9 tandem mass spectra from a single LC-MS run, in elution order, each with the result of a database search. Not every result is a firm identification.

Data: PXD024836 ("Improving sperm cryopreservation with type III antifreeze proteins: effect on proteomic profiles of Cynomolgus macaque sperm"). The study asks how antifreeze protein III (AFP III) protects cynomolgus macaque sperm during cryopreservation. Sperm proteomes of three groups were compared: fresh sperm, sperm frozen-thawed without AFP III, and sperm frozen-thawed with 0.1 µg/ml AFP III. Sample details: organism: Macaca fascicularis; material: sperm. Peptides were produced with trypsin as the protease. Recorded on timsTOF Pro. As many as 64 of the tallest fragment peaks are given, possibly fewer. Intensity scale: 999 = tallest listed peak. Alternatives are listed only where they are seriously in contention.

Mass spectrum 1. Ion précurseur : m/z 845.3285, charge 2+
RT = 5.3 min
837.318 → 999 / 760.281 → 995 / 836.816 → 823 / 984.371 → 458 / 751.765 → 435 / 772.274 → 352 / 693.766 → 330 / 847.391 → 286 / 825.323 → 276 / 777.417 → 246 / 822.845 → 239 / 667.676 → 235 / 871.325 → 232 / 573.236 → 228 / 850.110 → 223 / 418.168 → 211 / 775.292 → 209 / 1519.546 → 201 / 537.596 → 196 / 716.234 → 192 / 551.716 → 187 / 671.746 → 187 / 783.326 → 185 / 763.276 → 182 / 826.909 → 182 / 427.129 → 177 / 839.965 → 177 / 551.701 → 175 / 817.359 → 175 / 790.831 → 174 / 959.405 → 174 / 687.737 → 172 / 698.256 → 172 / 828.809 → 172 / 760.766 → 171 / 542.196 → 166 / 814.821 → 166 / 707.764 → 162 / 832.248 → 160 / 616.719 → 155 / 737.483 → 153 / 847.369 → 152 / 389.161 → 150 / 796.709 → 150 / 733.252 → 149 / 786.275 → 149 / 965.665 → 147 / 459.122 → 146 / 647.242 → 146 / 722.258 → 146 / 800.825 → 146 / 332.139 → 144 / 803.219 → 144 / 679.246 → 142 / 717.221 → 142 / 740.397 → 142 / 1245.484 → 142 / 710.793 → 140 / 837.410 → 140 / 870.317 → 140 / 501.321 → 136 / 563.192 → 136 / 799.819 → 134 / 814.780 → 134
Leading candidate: GIC[+57.0215]NNFNHC[+57.0215]HC[+57.0215]EK - 0.99
Fragment annotation:
837.318 → 999 [prec-NH3++ isotope] / 760.281 → 995 [y11++] / 836.816 → 823 [prec-NH3++] / 984.371 → 458 [y7+] / 751.765 → 435 [y11-NH3++] / 772.274 → 352 [b12++] / 693.766 → 330 [none] / 847.391 → 286 [none] / 825.323 → 276 [none] / 777.417 → 246 [none] / 822.845 → 239 [none] / 667.676 → 235 [none] / 871.325 → 232 [none] / 573.236 → 228 [y4+] / 850.110 → 223 [none] / 418.168 → 211 [y3-H2O+] / 775.292 → 209 [none] / 1519.546 → 201 [y11+] / 537.596 → 196 [none] / 716.234 → 192 [y5-NH3+] / 551.716 → 187 [none] / 671.746 → 187 [y10-NH3++] / 783.326 → 185 [none] / 763.276 → 182 [b12-H2O++] / 826.909 → 182 [none] / 427.129 → 177 [none] / 839.965 → 177 [none] / 551.701 → 175 [none] / 817.359 → 175 [none] / 790.831 → 174 [none] / 959.405 → 174 [none] / 687.737 → 172 [none] / 698.256 → 172 [none] / 828.809 → 172 [none] / 760.766 → 171 [none] / 542.196 → 166 [b5-NH3+] / 814.821 → 166 [none] / 707.764 → 162 [b11++] / 832.248 → 160 [none] / 616.719 → 155 [none] / 737.483 → 153 [none] / 847.369 → 152 [none] / 389.161 → 150 [none] / 796.709 → 150 [none] / 733.252 → 149 [none] / 786.275 → 149 [none] / 965.665 → 147 [none] / 459.122 → 146 [none] / 647.242 → 146 [none] / 722.258 → 146 [none] / 800.825 → 146 [none] / 332.139 → 144 [none] / 803.219 → 144 [none] / 679.246 → 142 [none] / 717.221 → 142 [none] / 740.397 → 142 [none] / 1245.484 → 142 [y9+] / 710.793 → 140 [none] / 837.410 → 140 [none] / 870.317 → 140 [y6+] / 501.321 → 136 [none] / 563.192 → 136 [none] / 799.819 → 134 [none] / 814.780 → 134 [none]

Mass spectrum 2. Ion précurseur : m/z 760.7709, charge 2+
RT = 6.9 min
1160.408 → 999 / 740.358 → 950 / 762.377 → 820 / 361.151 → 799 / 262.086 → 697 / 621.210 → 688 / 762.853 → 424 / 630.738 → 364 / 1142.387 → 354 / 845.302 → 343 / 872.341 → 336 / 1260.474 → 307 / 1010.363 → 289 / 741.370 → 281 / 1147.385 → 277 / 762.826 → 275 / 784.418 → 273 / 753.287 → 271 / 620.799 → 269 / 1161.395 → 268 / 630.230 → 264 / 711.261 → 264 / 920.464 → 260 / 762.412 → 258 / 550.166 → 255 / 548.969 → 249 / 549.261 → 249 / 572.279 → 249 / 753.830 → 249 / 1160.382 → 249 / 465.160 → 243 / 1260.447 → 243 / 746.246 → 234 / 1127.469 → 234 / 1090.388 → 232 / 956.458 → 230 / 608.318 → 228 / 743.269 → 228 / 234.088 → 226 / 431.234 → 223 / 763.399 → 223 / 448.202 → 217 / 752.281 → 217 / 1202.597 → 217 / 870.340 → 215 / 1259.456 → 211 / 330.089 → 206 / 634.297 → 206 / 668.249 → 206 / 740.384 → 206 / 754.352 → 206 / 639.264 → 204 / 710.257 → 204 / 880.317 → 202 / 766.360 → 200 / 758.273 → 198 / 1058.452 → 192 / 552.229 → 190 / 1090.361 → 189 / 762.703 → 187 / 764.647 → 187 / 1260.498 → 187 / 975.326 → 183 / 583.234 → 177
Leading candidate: none found

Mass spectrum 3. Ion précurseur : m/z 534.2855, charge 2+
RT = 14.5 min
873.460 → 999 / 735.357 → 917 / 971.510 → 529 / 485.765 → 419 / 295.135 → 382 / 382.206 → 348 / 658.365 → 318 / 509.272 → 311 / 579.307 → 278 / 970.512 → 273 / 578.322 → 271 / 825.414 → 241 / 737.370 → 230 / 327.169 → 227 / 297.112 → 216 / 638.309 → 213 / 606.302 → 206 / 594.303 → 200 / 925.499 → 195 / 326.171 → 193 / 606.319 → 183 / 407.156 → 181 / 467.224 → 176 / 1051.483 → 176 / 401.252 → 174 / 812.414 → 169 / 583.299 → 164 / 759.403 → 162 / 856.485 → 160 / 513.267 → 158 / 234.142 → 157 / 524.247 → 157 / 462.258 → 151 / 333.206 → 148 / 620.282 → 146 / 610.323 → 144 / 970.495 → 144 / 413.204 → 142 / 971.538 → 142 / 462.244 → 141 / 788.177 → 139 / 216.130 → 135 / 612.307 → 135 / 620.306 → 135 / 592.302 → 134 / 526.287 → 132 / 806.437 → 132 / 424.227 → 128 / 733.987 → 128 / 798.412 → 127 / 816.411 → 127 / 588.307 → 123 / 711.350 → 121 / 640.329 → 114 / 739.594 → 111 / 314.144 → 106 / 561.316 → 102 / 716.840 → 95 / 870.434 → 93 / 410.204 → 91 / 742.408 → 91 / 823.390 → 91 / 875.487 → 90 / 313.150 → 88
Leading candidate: PPGGTPVEVSK - 0.99
Fragment annotation:
873.460 → 999 [y9+] / 735.357 → 917 [b8+] / 971.510 → 529 [none] / 485.765 → 419 [y10++] / 295.135 → 382 [none] / 382.206 → 348 [a5+] / 658.365 → 318 [y6+] / 509.272 → 311 [none] / 579.307 → 278 [none] / 970.512 → 273 [y10+] / 578.322 → 271 [a7+] / 825.414 → 241 [none] / 737.370 → 230 [none] / 327.169 → 227 [none] / 297.112 → 216 [none] / 638.309 → 213 [none] / 606.302 → 206 [none] / 594.303 → 200 [none] / 925.499 → 195 [none] / 326.171 → 193 [none] / 606.319 → 183 [b7+] / 407.156 → 181 [none] / 467.224 → 176 [none] / 1051.483 → 176 [none] / 401.252 → 174 [none] / 812.414 → 169 [none] / 583.299 → 164 [none] / 759.403 → 162 [y7+] / 856.485 → 160 [none] / 513.267 → 158 [none] / 234.142 → 157 [y2+] / 524.247 → 157 [none] / 462.258 → 151 [y4+] / 333.206 → 148 [y3+] / 620.282 → 146 [none] / 610.323 → 144 [none] / 970.495 → 144 [none] / 413.204 → 142 [none] / 971.538 → 142 [none] / 462.244 → 141 [none] / 788.177 → 139 [none] / 216.130 → 135 [y2-H2O+] / 612.307 → 135 [none] / 620.306 → 135 [none] / 592.302 → 134 [none] / 526.287 → 132 [none] / 806.437 → 132 [none] / 424.227 → 128 [none] / 733.987 → 128 [none] / 798.412 → 127 [none] / 816.411 → 127 [b9-H2O+] / 588.307 → 123 [b7-H2O+] / 711.350 → 121 [none] / 640.329 → 114 [none] / 739.594 → 111 [none] / 314.144 → 106 [none] / 561.316 → 102 [y5+] / 716.840 → 95 [none] / 870.434 → 93 [none] / 410.204 → 91 [b5+] / 742.408 → 91 [y7-NH3+] / 823.390 → 91 [none] / 875.487 → 90 [none] / 313.150 → 88 [int PGGT]

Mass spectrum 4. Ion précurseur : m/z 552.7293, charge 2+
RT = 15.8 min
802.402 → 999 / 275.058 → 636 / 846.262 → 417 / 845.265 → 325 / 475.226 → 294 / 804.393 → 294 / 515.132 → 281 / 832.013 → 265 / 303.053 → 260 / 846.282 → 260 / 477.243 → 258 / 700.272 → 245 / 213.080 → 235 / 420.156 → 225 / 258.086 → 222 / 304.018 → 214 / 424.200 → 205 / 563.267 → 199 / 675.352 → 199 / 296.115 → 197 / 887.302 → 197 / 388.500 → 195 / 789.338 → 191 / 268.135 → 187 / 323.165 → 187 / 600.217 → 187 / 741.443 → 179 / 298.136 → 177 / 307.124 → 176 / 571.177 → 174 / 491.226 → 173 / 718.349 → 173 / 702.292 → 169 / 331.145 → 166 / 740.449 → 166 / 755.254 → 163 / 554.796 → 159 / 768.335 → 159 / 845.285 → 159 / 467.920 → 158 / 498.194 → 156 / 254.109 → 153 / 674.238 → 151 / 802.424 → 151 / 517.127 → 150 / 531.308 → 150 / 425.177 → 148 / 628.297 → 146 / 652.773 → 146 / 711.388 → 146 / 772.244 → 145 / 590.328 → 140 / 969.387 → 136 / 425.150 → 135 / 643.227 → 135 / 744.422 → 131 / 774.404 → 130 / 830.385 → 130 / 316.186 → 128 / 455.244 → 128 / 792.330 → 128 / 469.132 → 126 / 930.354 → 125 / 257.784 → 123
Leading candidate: unknown

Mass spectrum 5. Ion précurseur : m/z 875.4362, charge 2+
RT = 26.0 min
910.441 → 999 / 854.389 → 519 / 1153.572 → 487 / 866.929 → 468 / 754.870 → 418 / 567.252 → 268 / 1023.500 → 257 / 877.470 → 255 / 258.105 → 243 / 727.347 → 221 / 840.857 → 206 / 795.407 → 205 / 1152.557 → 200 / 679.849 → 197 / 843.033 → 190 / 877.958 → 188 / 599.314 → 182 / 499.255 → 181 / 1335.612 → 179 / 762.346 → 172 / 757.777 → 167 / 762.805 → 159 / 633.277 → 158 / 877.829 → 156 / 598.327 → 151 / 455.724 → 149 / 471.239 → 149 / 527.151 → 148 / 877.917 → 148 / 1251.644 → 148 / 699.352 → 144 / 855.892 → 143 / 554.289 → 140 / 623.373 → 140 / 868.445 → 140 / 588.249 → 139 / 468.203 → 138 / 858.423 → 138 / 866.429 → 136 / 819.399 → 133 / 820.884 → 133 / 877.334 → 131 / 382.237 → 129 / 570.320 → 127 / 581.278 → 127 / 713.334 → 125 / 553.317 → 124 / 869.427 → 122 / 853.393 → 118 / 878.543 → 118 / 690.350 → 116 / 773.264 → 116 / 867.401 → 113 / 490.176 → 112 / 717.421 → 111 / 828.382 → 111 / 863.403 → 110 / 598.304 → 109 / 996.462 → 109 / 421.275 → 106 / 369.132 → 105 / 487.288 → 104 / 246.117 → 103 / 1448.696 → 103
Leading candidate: LQEQVELDQNHLQR - 0.99
Fragment annotation:
910.441 → 999 [y7+] / 854.389 → 519 [none] / 1153.572 → 487 [none] / 866.929 → 468 [prec-NH3++] / 754.870 → 418 [y12++] / 567.252 → 268 [none] / 1023.500 → 257 [none] / 877.470 → 255 [none] / 258.105 → 243 [none] / 727.347 → 221 [b6+] / 840.857 → 206 [none] / 795.407 → 205 [y6+] / 1152.557 → 200 [y9+] / 679.849 → 197 [none] / 843.033 → 190 [none] / 877.958 → 188 [none] / 599.314 → 182 [none] / 499.255 → 181 [b4+] / 1335.612 → 179 [none] / 762.346 → 172 [none] / 757.777 → 167 [none] / 762.805 → 159 [none] / 633.277 → 158 [none] / 877.829 → 156 [none] / 598.327 → 151 [b5+] / 455.724 → 149 [y7++] / 471.239 → 149 [none] / 527.151 → 148 [none] / 877.917 → 148 [none] / 1251.644 → 148 [y10+] / 699.352 → 144 [none] / 855.892 → 143 [none] / 554.289 → 140 [none] / 623.373 → 140 [none] / 868.445 → 140 [none] / 588.249 → 139 [none] / 468.203 → 138 [none] / 858.423 → 138 [none] / 866.429 → 136 [prec-H2O++] / 819.399 → 133 [none] / 820.884 → 133 [none] / 877.334 → 131 [none] / 382.237 → 129 [none] / 570.320 → 127 [a5+] / 581.278 → 127 [b5-NH3+] / 713.334 → 125 [none] / 553.317 → 124 [y4+] / 869.427 → 122 [none] / 853.393 → 118 [none] / 878.543 → 118 [none] / 690.350 → 116 [y11++] / 773.264 → 116 [none] / 867.401 → 113 [none] / 490.176 → 112 [none] / 717.421 → 111 [none] / 828.382 → 111 [none] / 863.403 → 110 [none] / 598.304 → 109 [none] / 996.462 → 109 [none] / 421.275 → 106 [none] / 369.132 → 105 [none] / 487.288 → 104 [none] / 246.117 → 103 [none] / 1448.696 → 103 [none]

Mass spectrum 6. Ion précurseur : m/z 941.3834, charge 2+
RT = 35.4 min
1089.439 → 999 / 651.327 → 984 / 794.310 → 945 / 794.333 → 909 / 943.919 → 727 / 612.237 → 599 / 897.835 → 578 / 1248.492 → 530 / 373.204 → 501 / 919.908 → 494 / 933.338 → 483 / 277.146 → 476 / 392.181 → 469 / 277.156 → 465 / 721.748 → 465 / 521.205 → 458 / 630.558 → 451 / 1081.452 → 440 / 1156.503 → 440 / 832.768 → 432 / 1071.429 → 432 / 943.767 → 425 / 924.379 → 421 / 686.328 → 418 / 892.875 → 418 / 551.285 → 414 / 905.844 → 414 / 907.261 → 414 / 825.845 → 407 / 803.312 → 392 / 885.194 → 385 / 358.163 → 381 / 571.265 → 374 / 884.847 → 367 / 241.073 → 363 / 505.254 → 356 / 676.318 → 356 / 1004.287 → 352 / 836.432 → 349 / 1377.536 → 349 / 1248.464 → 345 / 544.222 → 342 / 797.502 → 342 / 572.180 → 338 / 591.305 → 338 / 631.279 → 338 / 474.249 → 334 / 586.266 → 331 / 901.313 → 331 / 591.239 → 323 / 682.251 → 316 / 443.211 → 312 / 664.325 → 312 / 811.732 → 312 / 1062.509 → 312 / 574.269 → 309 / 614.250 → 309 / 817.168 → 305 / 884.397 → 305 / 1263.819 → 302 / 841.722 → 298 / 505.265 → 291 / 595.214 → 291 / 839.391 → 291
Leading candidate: IYIDEC[+57.0215]PSEYYNC[+57.0215]R - 0.45 or something else - 0.55
Fragment annotation:
1089.439 → 999 [b9-H2O+] / 651.327 → 984 [none] / 794.310 → 945 [y12-H2O++] / 794.333 → 909 [b6+] / 943.919 → 727 [none] / 612.237 → 599 [none] / 897.835 → 578 [none] / 1248.492 → 530 [none] / 373.204 → 501 [none] / 919.908 → 494 [none] / 933.338 → 483 [none] / 277.146 → 476 [none] / 392.181 → 469 [int YID] / 277.156 → 465 [b2+] / 721.748 → 465 [none] / 521.205 → 458 [none] / 630.558 → 451 [none] / 1081.452 → 440 [none] / 1156.503 → 440 [none] / 832.768 → 432 [none] / 1071.429 → 432 [y8-NH3+] / 943.767 → 425 [none] / 924.379 → 421 [none] / 686.328 → 418 [none] / 892.875 → 418 [none] / 551.285 → 414 [none] / 905.844 → 414 [none] / 907.261 → 414 [none] / 825.845 → 407 [none] / 803.312 → 392 [y12++] / 885.194 → 385 [none] / 358.163 → 381 [none] / 571.265 → 374 [none] / 884.847 → 367 [y13++] / 241.073 → 363 [none] / 505.254 → 356 [none] / 676.318 → 356 [none] / 1004.287 → 352 [none] / 836.432 → 349 [none] / 1377.536 → 349 [y10+] / 1248.464 → 345 [y9+] / 544.222 → 342 [none] / 797.502 → 342 [none] / 572.180 → 338 [none] / 591.305 → 338 [none] / 631.279 → 338 [none] / 474.249 → 334 [none] / 586.266 → 331 [none] / 901.313 → 331 [none] / 591.239 → 323 [none] / 682.251 → 316 [none] / 443.211 → 312 [none] / 664.325 → 312 [none] / 811.732 → 312 [none] / 1062.509 → 312 [none] / 574.269 → 309 [none] / 614.250 → 309 [none] / 817.168 → 305 [none] / 884.397 → 305 [none] / 1263.819 → 302 [none] / 841.722 → 298 [none] / 505.265 → 291 [b4+] / 595.214 → 291 [none] / 839.391 → 291 [none]

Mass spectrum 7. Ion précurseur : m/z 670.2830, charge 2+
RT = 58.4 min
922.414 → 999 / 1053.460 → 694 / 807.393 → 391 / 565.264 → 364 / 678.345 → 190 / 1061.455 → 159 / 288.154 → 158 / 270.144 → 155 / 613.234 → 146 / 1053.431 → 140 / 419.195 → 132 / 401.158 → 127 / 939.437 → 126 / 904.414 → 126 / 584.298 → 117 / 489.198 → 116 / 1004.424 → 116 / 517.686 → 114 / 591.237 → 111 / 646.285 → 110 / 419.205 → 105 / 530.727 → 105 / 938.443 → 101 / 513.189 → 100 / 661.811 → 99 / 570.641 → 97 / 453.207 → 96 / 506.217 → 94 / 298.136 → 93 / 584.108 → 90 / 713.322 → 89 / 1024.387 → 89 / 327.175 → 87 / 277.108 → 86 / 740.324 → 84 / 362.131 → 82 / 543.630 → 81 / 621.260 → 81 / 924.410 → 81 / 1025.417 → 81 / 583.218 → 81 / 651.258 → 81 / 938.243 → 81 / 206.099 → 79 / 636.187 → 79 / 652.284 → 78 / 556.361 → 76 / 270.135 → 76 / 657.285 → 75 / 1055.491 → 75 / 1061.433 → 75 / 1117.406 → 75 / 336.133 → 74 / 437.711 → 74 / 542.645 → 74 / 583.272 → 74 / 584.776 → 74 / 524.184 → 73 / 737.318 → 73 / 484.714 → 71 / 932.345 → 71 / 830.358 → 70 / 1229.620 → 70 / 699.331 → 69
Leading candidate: MFGSSMDLGN[-17.0265]LGQ - 0.20 or MFGSSMDLGNLGQ[-17.0265] - 0.15 or something else - 0.65
Fragment annotation for the leading candidate:
922.414 → 999 [none] / 1053.460 → 694 [none] / 807.393 → 391 [none] / 565.264 → 364 [none] / 678.345 → 190 [none] / 1061.455 → 159 [y11+] / 288.154 → 158 [none] / 270.144 → 155 [none] / 613.234 → 146 [none] / 1053.431 → 140 [none] / 419.195 → 132 [none] / 401.158 → 127 [none] / 939.437 → 126 [none] / 904.414 → 126 [none] / 584.298 → 117 [y6+] / 489.198 → 116 [none] / 1004.424 → 116 [y10+] / 517.686 → 114 [none] / 591.237 → 111 [none] / 646.285 → 110 [none] / 419.205 → 105 [none] / 530.727 → 105 [none] / 938.443 → 101 [none] / 513.189 → 100 [none] / 661.811 → 99 [none] / 570.641 → 97 [none] / 453.207 → 96 [none] / 506.217 → 94 [none] / 298.136 → 93 [none] / 584.108 → 90 [none] / 713.322 → 89 [none] / 1024.387 → 89 [none] / 327.175 → 87 [none] / 277.108 → 86 [none] / 740.324 → 84 [none] / 362.131 → 82 [none] / 543.630 → 81 [none] / 621.260 → 81 [none] / 924.410 → 81 [none] / 1025.417 → 81 [none] / 583.218 → 81 [none] / 651.258 → 81 [none] / 938.243 → 81 [none] / 206.099 → 79 [none] / 636.187 → 79 [none] / 652.284 → 78 [none] / 556.361 → 76 [none] / 270.135 → 76 [none] / 657.285 → 75 [none] / 1055.491 → 75 [none] / 1061.433 → 75 [none] / 1117.406 → 75 [none] / 336.133 → 74 [b3+] / 437.711 → 74 [none] / 542.645 → 74 [none] / 583.272 → 74 [none] / 584.776 → 74 [none] / 524.184 → 73 [none] / 737.318 → 73 [none] / 484.714 → 71 [none] / 932.345 → 71 [none] / 830.358 → 70 [y8+] / 1229.620 → 70 [none] / 699.331 → 69 [y7+]

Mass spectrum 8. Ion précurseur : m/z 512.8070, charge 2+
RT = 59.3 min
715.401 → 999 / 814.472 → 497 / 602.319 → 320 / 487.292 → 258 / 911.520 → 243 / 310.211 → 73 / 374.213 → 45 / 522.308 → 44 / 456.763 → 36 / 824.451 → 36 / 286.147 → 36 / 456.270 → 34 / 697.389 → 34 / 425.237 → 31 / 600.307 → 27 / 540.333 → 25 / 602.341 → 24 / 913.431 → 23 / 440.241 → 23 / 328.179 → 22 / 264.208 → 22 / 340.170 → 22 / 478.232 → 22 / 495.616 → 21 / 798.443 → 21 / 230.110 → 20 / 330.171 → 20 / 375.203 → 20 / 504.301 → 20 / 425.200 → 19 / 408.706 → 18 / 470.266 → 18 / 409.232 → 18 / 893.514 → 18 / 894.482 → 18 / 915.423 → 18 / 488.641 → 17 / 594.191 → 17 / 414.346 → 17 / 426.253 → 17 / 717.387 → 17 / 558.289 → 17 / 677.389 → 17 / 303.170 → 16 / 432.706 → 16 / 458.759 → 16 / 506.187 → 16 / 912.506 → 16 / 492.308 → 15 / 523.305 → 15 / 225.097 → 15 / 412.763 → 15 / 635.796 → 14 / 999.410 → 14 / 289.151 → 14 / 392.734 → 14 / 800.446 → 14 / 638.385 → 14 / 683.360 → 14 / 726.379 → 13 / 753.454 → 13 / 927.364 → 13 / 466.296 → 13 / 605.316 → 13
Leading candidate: LPVLDLAQR - 0.99
Fragment annotation:
715.401 → 999 [y6+] / 814.472 → 497 [y7+] / 602.319 → 320 [y5+] / 487.292 → 258 [y4+] / 911.520 → 243 [y8+] / 310.211 → 73 [b3+] / 374.213 → 45 [y3+] / 522.308 → 44 [none] / 456.763 → 36 [none] / 824.451 → 36 [none] / 286.147 → 36 [y2-NH3+] / 456.270 → 34 [y8++] / 697.389 → 34 [y6-H2O+] / 425.237 → 31 [int PVLD] / 600.307 → 27 [none] / 540.333 → 25 [none] / 602.341 → 24 [none] / 913.431 → 23 [none] / 440.241 → 23 [none] / 328.179 → 22 [none] / 264.208 → 22 [none] / 340.170 → 22 [none] / 478.232 → 22 [none] / 495.616 → 21 [none] / 798.443 → 21 [none] / 230.110 → 20 [none] / 330.171 → 20 [none] / 375.203 → 20 [none] / 504.301 → 20 [prec-NH3++] / 425.200 → 19 [none] / 408.706 → 18 [none] / 470.266 → 18 [y4-NH3+] / 409.232 → 18 [none] / 893.514 → 18 [y8-H2O+] / 894.482 → 18 [y8-NH3+] / 915.423 → 18 [none] / 488.641 → 17 [none] / 594.191 → 17 [none] / 414.346 → 17 [none] / 426.253 → 17 [none] / 717.387 → 17 [none] / 558.289 → 17 [none] / 677.389 → 17 [none] / 303.170 → 16 [y2+] / 432.706 → 16 [none] / 458.759 → 16 [none] / 506.187 → 16 [none] / 912.506 → 16 [none] / 492.308 → 15 [none] / 523.305 → 15 [none] / 225.097 → 15 [none] / 412.763 → 15 [none] / 635.796 → 14 [none] / 999.410 → 14 [none] / 289.151 → 14 [none] / 392.734 → 14 [none] / 800.446 → 14 [none] / 638.385 → 14 [none] / 683.360 → 14 [none] / 726.379 → 13 [none] / 753.454 → 13 [none] / 927.364 → 13 [none] / 466.296 → 13 [none] / 605.316 → 13 [none]

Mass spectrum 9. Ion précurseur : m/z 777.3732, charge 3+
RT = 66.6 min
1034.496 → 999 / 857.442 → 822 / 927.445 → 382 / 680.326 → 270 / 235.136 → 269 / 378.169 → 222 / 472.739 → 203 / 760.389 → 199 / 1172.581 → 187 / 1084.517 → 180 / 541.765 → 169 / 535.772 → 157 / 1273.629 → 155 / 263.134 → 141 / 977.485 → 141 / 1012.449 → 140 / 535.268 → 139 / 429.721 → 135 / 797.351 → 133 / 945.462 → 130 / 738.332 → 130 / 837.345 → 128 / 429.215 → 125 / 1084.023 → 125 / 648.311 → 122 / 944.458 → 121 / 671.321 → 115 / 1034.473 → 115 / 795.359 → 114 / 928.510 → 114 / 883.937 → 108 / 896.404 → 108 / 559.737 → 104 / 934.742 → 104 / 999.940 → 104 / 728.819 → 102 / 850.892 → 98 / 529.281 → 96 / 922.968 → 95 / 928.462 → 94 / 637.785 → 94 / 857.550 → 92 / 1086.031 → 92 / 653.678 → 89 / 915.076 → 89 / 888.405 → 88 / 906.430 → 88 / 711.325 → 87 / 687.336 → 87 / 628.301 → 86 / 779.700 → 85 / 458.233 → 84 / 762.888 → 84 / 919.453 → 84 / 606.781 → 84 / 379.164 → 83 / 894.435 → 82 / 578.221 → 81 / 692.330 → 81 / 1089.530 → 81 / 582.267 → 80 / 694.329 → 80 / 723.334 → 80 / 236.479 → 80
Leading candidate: YVDVSENHLTDLSPLNYLTH - 0.99
Fragment annotation:
1034.496 → 999 [y18++] / 857.442 → 822 [y7+] / 927.445 → 382 [y16++] / 680.326 → 270 [none] / 235.136 → 269 [none] / 378.169 → 222 [none] / 472.739 → 203 [y8++] / 760.389 → 199 [y6+] / 1172.581 → 187 [y10+] / 1084.517 → 180 [y19++ isotope] / 541.765 → 169 [none] / 535.772 → 157 [none] / 1273.629 → 155 [y11+] / 263.134 → 141 [b2+] / 977.485 → 141 [none] / 1012.449 → 140 [none] / 535.268 → 139 [none] / 429.721 → 135 [none] / 797.351 → 133 [none] / 945.462 → 130 [none] / 738.332 → 130 [none] / 837.345 → 128 [none] / 429.215 → 125 [none] / 1084.023 → 125 [y19++] / 648.311 → 122 [none] / 944.458 → 121 [none] / 671.321 → 115 [none] / 1034.473 → 115 [none] / 795.359 → 114 [none] / 928.510 → 114 [none] / 883.937 → 108 [y15++] / 896.404 → 108 [none] / 559.737 → 104 [none] / 934.742 → 104 [none] / 999.940 → 104 [none] / 728.819 → 102 [b13-NH3++] / 850.892 → 98 [none] / 529.281 → 96 [y9++] / 922.968 → 95 [none] / 928.462 → 94 [none] / 637.785 → 94 [none] / 857.550 → 92 [none] / 1086.031 → 92 [none] / 653.678 → 89 [none] / 915.076 → 89 [none] / 888.405 → 88 [none] / 906.430 → 88 [none] / 711.325 → 87 [none] / 687.336 → 87 [none] / 628.301 → 86 [none] / 779.700 → 85 [none] / 458.233 → 84 [none] / 762.888 → 84 [none] / 919.453 → 84 [none] / 606.781 → 84 [none] / 379.164 → 83 [none] / 894.435 → 82 [none] / 578.221 → 81 [none] / 692.330 → 81 [none] / 1089.530 → 81 [none] / 582.267 → 80 [none] / 694.329 → 80 [none] / 723.334 → 80 [none] / 236.479 → 80 [none]